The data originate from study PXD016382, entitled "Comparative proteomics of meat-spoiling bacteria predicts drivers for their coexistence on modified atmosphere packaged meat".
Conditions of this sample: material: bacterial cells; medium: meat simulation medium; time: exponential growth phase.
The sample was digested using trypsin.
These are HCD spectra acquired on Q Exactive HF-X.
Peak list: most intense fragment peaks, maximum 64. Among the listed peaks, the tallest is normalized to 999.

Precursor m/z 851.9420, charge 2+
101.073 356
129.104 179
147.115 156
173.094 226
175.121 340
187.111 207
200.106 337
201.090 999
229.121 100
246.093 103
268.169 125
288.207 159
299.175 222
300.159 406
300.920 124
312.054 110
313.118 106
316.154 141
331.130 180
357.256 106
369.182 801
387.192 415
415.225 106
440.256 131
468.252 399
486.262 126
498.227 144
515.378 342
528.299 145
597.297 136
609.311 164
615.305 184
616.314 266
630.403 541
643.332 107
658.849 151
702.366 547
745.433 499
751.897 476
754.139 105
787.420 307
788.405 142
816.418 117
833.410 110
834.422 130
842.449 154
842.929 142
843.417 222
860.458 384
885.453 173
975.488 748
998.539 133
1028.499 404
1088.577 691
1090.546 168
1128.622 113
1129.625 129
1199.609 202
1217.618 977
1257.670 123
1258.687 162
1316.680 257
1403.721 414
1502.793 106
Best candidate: AEVSVELDDN[Deamidated]DKVIR
Chance of being right: 0.99
Mods: deamidation on N10
Formula: C71H119N19O29
Calculated mass: 1701.8421 Da
Error: +16.0 ppm
Residues the ladder does not order: K12-V13
Assignments:
201.090	b2
1217.618	y10
369.182	b4-H2O
975.488	y8
1088.577	y9
702.366	y12++
630.403	y5
745.433	y6
751.897	y13++
387.192	b4
1403.721	y12
300.159	b3
468.252	b5-H2O
860.458	y7
515.378	y4
175.121	y1
1316.680	y11
173.094	a2
843.417	b8
187.111	internal VS
1199.609	y10-H2O
615.305	b6
609.311	y10++
288.207	y2
842.449	y7-H2O
658.849	y11++
842.929	parent-H2O++
316.154	internal EVS
597.297	b6-H2O
486.262	b5
816.418	y14++
415.225	internal EVSV
1502.793	y13
229.121	internal EV